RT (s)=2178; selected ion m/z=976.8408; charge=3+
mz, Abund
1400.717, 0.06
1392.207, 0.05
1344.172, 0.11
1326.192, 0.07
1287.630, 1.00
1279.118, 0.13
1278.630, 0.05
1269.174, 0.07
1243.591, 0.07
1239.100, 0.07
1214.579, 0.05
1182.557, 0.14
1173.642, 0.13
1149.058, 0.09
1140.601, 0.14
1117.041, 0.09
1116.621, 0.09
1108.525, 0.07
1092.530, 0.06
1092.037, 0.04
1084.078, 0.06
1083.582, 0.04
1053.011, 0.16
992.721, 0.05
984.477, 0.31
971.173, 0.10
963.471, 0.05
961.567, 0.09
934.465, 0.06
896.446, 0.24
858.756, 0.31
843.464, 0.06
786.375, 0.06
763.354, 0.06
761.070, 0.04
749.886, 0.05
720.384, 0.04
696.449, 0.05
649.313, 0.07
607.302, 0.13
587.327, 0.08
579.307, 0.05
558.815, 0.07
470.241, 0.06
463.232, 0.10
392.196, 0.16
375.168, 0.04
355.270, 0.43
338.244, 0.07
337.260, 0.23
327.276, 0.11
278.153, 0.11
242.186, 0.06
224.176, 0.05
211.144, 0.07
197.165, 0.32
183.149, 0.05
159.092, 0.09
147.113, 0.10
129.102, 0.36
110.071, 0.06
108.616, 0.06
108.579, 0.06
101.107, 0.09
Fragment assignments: [(147.113, "y1+ +K"), (278.153, "y2+ +M"), (392.196, "y3+ +N"), (463.232, "y4+ +A"), (649.313, "y5+ +W"), (763.354, "y6+ +N"), (1243.591, "y10+"), (786.375, "y13++ +RGD"), (984.477, "y17++"), (1053.011, "y18++ +H"), (1117.041, "y19++ +Q"), (1182.557, "y20++ +M"), (1239.100, "y21++ +L"), (1287.630, "y22++ +P"), (858.756, "y22+++"), (1344.172, "y23++ +L"), (896.446, "y23+++"), (1400.717, "y24++ +L"), (242.186, "b2+ +KL"), (355.270, "b3+ +L"), (696.449, "b6+ +PLM"), (961.567, "b8+ +QH"), (843.464, "b15++"), (1083.582, "b19++"), (1140.601, "b20++ +N"), (1269.174, "b22++ +WA"), (1326.192, "b23++ +N"), (129.102, "y1-H2O+"), (375.168, "y3-NH3+"), (1108.525, "y19-NH3++"), (1278.630, "y22-H2O++"), (1279.118, "y22-NH3++"), (1392.207, "y24-NH3++"), (224.176, "b2-H2O+"), (337.260, "b3-H2O+"), (338.244, "b3-NH3+"), (101.107, "a1+"), (327.276, "a3+"), (971.173, "precursor-NH3+++"), (183.149, "internal LP-CO"), (211.144, "internal LP"), (470.241, "internal PLMQ"), (607.302, "internal PLMQH"), (110.071, "imm H"), (159.092, "imm W"), (1084.078, "b19++ isotope")]
Peptide call: KLLPLMQHPALDRGDFYGLNWANMK (high)
Matched intensity: 81%
Cleavages seen: 16 of 24
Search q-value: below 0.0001
Protein: Alpha amylase catalytic region (Amuc_1637, B2UM13)
Observed mass: 2927.501 Da
Order not fixed by the main ion series: P9-D12, R13-D15, F16-L19

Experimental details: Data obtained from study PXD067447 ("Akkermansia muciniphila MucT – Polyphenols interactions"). organism=Akkermansia muciniphila ATCC BAA-835. Sample conditions: strain: MucT (ATCC BAA-835); material: cells; medium: basal medium; treatment: vehicle control; time: 21 h. enzyme=trypsin. Which instrument and fragmentation? Orbitrap Exploris 480 and HCD.